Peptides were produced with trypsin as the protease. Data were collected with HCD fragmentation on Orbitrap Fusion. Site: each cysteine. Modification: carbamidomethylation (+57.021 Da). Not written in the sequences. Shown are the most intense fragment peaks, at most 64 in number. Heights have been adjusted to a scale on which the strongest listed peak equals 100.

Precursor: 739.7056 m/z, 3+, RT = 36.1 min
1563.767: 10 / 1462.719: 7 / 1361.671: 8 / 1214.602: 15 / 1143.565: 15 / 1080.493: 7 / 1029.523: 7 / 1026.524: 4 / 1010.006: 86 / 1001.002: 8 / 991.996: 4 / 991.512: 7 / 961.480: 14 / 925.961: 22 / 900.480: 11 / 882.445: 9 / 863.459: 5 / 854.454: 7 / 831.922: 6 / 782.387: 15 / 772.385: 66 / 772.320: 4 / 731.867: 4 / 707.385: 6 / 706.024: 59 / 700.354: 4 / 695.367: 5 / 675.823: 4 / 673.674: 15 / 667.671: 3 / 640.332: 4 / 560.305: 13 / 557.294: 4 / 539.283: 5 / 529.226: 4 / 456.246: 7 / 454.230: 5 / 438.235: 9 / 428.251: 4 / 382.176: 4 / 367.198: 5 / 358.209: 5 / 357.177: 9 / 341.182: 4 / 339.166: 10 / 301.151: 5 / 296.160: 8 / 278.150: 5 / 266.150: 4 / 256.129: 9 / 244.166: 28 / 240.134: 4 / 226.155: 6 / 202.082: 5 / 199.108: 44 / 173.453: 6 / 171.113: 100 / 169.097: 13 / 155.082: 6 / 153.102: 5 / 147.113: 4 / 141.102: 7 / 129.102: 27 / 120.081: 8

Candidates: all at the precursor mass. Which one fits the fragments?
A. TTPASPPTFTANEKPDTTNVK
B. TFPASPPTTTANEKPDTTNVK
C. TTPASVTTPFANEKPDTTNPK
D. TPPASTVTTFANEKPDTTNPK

Option D, TPPASTVTTFANEKPDTTNPK. How many b and y ions match? 2 for A, 1 for B, 11 for C and 23 for D.

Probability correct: 99%
Peaks accounted for:
y1 147.113
y2 244.166
y3 358.209
y5 560.305
y7 772.385
y8 900.480
y9 1029.523
y10 1143.565
y11 1214.602
y12 1361.671
y13 1462.719
y13 2+ 731.867
y14 1563.767
y14 2+ 782.387
y15 2+ 831.922
y16 2+ 882.445
y17 2+ 925.961
y18 2+ 961.480
y19 2+ 1010.006
y19 3+ 673.674
y20 3+ 706.024
b2 199.108
b3 296.160
b4 367.198
b5 454.230
y1-H2O 129.102
y2-H2O 226.155
y3-NH3 341.182
y19-H2O 2+ 1001.002
b3-H2O 278.150
a2 171.113
PA-CO internal 141.102
PA internal 169.097
PAS internal 256.129
PPA internal 266.150
PAST internal 357.177
PASTV internal 456.246
PDTTN internal 529.226
PASTVT internal 557.294
immonium F 120.081